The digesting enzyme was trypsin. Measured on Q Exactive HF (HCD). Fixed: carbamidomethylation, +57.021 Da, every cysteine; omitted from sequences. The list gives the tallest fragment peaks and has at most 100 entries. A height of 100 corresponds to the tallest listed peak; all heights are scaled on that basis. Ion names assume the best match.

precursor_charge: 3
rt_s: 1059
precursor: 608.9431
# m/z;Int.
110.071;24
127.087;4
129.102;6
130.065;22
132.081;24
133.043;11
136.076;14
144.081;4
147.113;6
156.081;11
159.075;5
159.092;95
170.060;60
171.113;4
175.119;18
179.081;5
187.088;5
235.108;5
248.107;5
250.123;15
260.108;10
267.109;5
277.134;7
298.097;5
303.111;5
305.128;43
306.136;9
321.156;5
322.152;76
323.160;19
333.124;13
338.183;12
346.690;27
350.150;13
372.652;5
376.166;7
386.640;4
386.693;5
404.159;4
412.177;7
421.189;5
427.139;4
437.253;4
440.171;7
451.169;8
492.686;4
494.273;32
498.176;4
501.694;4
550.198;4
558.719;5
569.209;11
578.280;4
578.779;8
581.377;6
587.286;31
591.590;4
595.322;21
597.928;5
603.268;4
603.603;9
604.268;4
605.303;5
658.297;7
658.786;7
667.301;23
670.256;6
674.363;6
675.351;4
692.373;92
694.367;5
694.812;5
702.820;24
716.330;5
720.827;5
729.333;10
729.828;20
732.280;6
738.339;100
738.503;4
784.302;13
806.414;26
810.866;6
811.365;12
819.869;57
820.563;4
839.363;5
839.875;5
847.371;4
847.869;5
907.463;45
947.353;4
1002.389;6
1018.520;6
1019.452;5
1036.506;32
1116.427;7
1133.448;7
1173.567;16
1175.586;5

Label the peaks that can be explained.
imm(H) 110.07, imm(C(cam)) 133.04, imm(Y) 136.08, int(TG) 159.08, imm(W) 159.09, y1 175.12, int(YA) 235.11, int(HE) 267.11, int(CH) 298.10, int(AAC) 303.11, y2-NH3 321.16, a2 322.15, y2 338.18, y6++ 346.69, b2 350.15, b3 421.19, int(CHE) 427.14, y3 437.25, int(AACH) 440.17, y4 494.27, int(ACHE) 498.18, b9-NH3++ 558.72, y10-H2O++ 578.28, y10++ 587.29, y5 595.32, p-NH3+++ 603.27, y11-H2O++ 658.30, y11-NH3++ 658.79, y11++ 667.30, y6-H2O 674.36, y6-NH3 675.35, y6 692.37, y12++ 702.82, y13-H2O++ 729.33, y13-NH3++ 729.83, y13++ 738.34, y7 806.41, y14-H2O++ 810.87, y14-NH3++ 811.37, y14++ 819.87, y8 907.46, y9 1036.51, b9-NH3 1116.43, b9 1133.45, y10 1173.57

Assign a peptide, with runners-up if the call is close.
WYAACHETNPTGVYR (0.99)

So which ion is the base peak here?
The m/z 738.339 peak is y13++, meaning the last 13 residues (AACHETNPTGVYR), charge 2+.